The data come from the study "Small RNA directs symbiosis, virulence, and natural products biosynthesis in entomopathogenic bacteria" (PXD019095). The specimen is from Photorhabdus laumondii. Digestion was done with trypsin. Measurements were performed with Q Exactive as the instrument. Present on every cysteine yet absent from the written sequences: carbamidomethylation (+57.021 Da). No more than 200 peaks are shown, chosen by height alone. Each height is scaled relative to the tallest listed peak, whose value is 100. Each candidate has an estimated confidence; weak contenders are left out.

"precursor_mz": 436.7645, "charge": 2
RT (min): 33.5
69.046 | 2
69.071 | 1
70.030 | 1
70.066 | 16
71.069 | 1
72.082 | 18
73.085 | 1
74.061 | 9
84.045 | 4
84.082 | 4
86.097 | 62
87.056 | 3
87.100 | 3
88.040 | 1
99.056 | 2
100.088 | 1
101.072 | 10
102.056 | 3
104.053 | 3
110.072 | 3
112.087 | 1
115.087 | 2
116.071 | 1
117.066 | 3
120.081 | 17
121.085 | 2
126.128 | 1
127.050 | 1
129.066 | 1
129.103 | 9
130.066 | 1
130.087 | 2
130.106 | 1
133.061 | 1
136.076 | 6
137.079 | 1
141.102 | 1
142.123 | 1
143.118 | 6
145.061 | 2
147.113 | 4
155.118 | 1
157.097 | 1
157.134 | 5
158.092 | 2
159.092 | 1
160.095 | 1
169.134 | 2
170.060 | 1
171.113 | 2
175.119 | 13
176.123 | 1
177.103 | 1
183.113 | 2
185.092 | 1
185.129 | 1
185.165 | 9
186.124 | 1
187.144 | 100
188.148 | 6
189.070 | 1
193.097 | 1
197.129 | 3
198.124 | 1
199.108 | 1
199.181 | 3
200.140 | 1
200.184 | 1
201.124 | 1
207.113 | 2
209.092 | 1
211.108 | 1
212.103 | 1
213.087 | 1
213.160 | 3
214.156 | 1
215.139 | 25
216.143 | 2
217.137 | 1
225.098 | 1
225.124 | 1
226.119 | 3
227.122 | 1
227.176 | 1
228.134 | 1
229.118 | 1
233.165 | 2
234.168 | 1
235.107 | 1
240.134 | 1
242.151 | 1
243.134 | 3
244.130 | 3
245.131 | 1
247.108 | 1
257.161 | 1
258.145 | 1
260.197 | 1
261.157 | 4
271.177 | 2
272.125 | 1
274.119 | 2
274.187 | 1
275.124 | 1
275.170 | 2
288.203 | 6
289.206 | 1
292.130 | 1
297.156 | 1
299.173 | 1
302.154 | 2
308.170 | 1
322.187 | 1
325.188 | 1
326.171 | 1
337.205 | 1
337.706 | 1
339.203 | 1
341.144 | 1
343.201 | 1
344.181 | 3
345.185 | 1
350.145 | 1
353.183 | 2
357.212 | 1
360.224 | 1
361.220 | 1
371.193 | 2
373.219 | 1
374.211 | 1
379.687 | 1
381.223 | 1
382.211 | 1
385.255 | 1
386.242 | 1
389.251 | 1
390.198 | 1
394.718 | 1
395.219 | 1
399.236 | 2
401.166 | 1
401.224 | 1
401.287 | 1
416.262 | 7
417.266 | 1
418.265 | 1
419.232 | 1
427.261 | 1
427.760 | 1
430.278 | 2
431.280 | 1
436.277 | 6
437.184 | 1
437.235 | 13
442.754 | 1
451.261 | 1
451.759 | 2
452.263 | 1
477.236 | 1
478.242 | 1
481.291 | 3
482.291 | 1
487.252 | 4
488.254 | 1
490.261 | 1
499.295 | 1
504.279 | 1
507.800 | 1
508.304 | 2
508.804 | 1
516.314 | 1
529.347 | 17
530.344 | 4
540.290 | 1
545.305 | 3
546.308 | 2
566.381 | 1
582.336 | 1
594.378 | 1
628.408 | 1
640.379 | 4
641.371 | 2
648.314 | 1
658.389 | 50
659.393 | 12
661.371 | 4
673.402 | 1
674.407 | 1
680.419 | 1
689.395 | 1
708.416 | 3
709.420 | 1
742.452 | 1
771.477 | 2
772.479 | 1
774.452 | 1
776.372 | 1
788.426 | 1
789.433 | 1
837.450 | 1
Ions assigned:
175.119: y1 +R
288.203: y2 +I
416.262: y3 +Q
529.347: y4 +I
658.389: y5 +E
771.477: y6 +L
386.242: y6 2+
215.139: b2 +TL
344.181: b3 +E
158.092: y1-NH3
271.177: y2-NH3
399.236: y3-NH3
640.379: y5-H2O
197.129: b2-H2O
326.171: b3-H2O
74.061: a1
187.144: a2
427.760: parent-H2O 2+
214.156: internal-IQ-CO
225.124: internal-LE-H2O
242.151: internal-IQ
243.134: internal-LE
353.183: internal-EIQ-H2O
371.193: internal-EIQ
84.045: imm. E-H2O
86.097: imm. L/I
101.072: imm. Q
102.056: imm. E
112.087: imm. R-NH3
87.100: imm. L/I M+1
176.123: y1 M+1
188.148: a2 M+1
216.143: b2 M+1
289.206: y2 M+1
345.185: b3 M+1
417.266: y3 M+1
530.344: y4 M+1
659.393: y5 M+1
772.479: y6 M+1
Proposed sequence: TLEIQIR
ID confidence: 0.99
Modified residues: none; Elemental formula: C38H69N11O12; Theoretical neutral mass: 871.5127 Da; Precursor error: +2.0 ppm; Share of listed intensity explained: 57%; Backbone bonds with an ion: 6 of 6; Protein: GTP pyrophosphokinase (relA, A0A6L9JLX8); Protein positions: 333-339; Species: Photorhabdus laumondii; Observed mass: 871.514 Da